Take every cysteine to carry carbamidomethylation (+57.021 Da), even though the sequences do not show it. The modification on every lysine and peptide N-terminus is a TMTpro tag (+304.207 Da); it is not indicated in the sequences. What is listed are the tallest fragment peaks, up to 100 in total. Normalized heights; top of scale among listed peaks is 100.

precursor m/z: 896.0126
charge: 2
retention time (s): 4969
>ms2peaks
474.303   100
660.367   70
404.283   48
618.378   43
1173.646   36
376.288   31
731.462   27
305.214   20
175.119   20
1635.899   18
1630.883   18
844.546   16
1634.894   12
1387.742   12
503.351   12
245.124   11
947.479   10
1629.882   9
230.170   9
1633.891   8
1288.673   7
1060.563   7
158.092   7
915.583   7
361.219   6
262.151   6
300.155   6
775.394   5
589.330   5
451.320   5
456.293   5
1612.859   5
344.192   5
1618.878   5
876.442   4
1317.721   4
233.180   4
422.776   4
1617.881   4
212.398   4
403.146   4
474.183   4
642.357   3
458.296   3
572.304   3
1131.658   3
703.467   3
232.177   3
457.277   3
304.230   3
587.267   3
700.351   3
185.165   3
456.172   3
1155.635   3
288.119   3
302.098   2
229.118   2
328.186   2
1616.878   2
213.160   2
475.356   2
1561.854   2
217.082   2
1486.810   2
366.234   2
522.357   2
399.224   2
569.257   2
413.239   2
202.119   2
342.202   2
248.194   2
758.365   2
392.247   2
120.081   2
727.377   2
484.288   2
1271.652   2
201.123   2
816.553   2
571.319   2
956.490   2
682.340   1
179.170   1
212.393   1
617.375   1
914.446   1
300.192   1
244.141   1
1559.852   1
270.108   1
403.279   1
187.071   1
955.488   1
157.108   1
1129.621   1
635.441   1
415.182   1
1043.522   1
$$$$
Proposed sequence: VVDLLATDADIVSR
Estimated confidence: 99%
Formula: C72[13C]7H136N18[15N]2O26 | Mass error: -0.2 ppm | Share of listed intensity explained: 78% | Bond coverage: 13 of 13 | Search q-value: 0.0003 | Order not fixed by the main ion series: none
Assigned peaks: 175.12 -> y(1); 262.15 -> y(2); 361.22 -> y(3); 474.30 -> y(4); 589.33 -> y(5); 660.37 -> y(6); 775.39 -> y(7); 876.44 -> y(8); 947.48 -> y(9); 1060.56 -> y(10); 1173.65 -> y(11); 1288.67 -> y(12); 1387.74 -> y(13); 404.28 -> b(1); 503.35 -> b(2); 618.38 -> b(3); 731.46 -> b(4); 844.55 -> b(5); 915.58 -> b(6); 1131.66 -> b(8); 1317.72 -> b(10); 157.11 -> y(1)-H2O; 158.09 -> y(1)-NH3; 244.14 -> y(2)-H2O; 245.12 -> y(2)-NH3; 344.19 -> y(3)-NH3; 456.29 -> y(4)-H2O; 457.28 -> y(4)-NH3; 571.32 -> y(5)-H2O; 572.30 -> y(5)-NH3; 642.36 -> y(6)-H2O; 758.37 -> y(7)-NH3; 1155.64 -> y(11)-H2O; 1271.65 -> y(12)-NH3; 376.29 -> a(1); 475.36 -> a(2); 703.47 -> a(4); 816.55 -> a(5); 185.17 -> internal-IV-CO; 187.07 -> internal-DA; 201.12 -> internal-DL-CO; 213.16 -> internal-IV; 217.08 -> internal-TD; 229.12 -> internal-DL; 270.11 -> internal-ATD-H2O; 288.12 -> internal-ATD; 300.16 -> internal-ADI; 300.19 -> internal-IVS; 302.10 -> internal-DAD; 328.19 -> internal-VDL; 342.20 -> internal-DLL; 399.22 -> internal-ADIV; 403.15 -> internal-TDAD; 413.24 -> internal-DLLA; 415.18 -> internal-DADI; 305.21 -> tag ion

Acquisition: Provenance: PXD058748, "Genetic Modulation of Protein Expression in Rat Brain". This sample is of Rattus norvegicus origin. Sample conditions: material: whole brain. The proteins had been digested by trypsin. Mass spectrometer: Orbitrap Fusion. Fragmentation method: HCD.